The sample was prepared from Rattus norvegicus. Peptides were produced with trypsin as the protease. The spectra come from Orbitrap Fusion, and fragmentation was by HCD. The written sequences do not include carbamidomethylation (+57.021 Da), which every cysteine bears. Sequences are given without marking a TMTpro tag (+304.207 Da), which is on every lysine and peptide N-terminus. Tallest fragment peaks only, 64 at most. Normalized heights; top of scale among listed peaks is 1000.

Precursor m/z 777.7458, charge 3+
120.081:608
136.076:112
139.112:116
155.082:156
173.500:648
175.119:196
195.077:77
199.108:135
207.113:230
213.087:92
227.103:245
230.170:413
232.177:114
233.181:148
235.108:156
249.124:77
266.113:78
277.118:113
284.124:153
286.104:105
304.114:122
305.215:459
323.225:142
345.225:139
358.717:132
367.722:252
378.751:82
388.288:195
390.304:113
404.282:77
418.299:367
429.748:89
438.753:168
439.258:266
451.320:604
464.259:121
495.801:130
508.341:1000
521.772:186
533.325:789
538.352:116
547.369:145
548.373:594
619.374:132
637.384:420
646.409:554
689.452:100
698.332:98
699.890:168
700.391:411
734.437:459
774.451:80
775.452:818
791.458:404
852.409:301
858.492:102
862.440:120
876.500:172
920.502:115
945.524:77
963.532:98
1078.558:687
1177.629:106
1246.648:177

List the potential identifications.
LDIETSDVSFEGPEGK - 99%

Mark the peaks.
[(451.32, "y1"), (508.34, "y2"), (637.38, "y3"), (734.44, "y4"), (367.72, "y4^2+"), (791.46, "y5"), (920.50, "y6"), (418.30, "b1"), (533.33, "b2"), (646.41, "b3"), (775.45, "b4"), (876.50, "b5"), (963.53, "b6"), (1078.56, "b7"), (1177.63, "b8"), (619.37, "y3-18"), (358.72, "y4-18^2+"), (858.49, "b5-18"), (945.52, "b6-18"), (1246.65, "b9-18"), (390.30, "a1"), (155.08, "internal-GP"), (199.11, "internal-PE-28"), (207.11, "internal-SF-28"), (227.10, "internal-PE"), (235.11, "internal-SF"), (249.12, "internal-FE-28"), (266.11, "internal-EGP-18"), (277.12, "internal-FE"), (284.12, "internal-EGP"), (286.10, "internal-TSD-18"), (304.11, "internal-TSD"), (120.08, "immonium F"), (305.22, "whole tag")]